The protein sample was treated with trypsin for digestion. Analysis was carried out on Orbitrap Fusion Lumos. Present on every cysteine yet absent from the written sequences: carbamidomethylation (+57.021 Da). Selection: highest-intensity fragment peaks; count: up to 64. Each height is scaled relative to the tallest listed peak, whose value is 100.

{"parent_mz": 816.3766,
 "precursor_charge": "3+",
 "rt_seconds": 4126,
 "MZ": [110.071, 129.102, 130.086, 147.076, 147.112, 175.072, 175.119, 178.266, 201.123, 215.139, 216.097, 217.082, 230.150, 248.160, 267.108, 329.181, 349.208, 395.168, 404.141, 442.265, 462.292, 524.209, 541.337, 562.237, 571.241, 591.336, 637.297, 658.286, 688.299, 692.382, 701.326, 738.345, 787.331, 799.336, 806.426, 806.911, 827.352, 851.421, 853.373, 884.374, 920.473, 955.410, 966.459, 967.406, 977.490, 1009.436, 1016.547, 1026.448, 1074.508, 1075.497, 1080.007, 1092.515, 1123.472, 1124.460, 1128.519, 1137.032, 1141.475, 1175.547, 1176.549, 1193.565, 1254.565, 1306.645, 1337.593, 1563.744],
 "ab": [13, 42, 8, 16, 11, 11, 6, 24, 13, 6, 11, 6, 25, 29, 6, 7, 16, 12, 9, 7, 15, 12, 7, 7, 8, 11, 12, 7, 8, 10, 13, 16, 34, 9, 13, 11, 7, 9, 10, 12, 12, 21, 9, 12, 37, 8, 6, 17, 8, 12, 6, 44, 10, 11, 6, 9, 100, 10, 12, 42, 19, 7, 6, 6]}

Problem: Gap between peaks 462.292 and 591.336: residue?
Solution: Delta = 129.044; match: glutamate (E) (residue mass 129.043).

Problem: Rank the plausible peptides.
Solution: SSNDTIEHAADITDGNNTELTKT
Assignment confidence: almost certain, 99%

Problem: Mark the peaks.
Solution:
m/z 110.071: imm H
m/z 147.076: a2
m/z 175.072: b2
m/z 215.139: int(TI)
m/z 216.097: int(NT)
m/z 217.082: int(DT)
m/z 230.150: y2-18
m/z 248.160: y2
m/z 267.108: int(EH)
m/z 349.208: y3
m/z 395.168: int(HAAD)
m/z 404.141: b4
m/z 462.292: y4
m/z 562.237: b11-18^2
m/z 571.241: b11^2
m/z 591.336: y5
m/z 692.382: y6
m/z 738.345: y14-17^2
m/z 806.426: y7
m/z 884.374: b8
m/z 920.473: y8
m/z 955.410: b9
m/z 977.490: y9
m/z 1026.448: b10
m/z 1074.508: y10-18
m/z 1075.497: y10-17
m/z 1080.007: y20^2
m/z 1092.515: y10
m/z 1123.472: b11-18
m/z 1128.519: y21-17^2
m/z 1137.032: y21^2
m/z 1141.475: b11
m/z 1175.547: y11-18
m/z 1176.549: y11-18 M+1
m/z 1193.565: y11
m/z 1254.565: b12
m/z 1306.645: y12
m/z 1337.593: b13-18
m/z 1563.744: y15

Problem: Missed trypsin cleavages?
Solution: Uncut after K22; total 1.

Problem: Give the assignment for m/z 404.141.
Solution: Assignment for m/z 404.141: b4, i.e. the first 4 residues (SSND), charge 1+.

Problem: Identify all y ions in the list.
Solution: y2, y3, y4, y5, y6, y7, y8, y9, y10, y11, y12, y15, y20 and y21.